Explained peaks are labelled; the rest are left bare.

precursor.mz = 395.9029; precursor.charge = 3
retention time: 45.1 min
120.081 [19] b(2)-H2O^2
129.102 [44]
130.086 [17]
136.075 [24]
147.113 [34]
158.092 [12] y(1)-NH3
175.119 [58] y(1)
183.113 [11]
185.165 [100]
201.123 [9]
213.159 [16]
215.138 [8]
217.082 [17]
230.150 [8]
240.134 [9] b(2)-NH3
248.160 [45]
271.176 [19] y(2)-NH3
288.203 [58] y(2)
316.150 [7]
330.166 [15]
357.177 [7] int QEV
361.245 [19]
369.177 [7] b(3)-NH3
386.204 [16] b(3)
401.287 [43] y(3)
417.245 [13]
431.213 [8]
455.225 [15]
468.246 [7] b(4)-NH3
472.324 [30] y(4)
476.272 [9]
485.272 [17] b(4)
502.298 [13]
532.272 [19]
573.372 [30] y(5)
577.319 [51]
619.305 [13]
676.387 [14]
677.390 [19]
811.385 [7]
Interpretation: KQEVQTAILR - very high, 99%
Elemental formula: C51H92N16O16
Theoretical neutral mass: 1184.6877 Da
Error: -0.7 ppm
Share of listed intensity explained: 37%
Bonds covered: 7 of 9
Neutral mass: 1184.687 Da
Stretches of unproven order: K1-E3

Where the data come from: The study's record names Homo sapiens and Mus musculus. The digesting enzyme was trypsin. Instrument for these spectra: Orbitrap Exploris 480.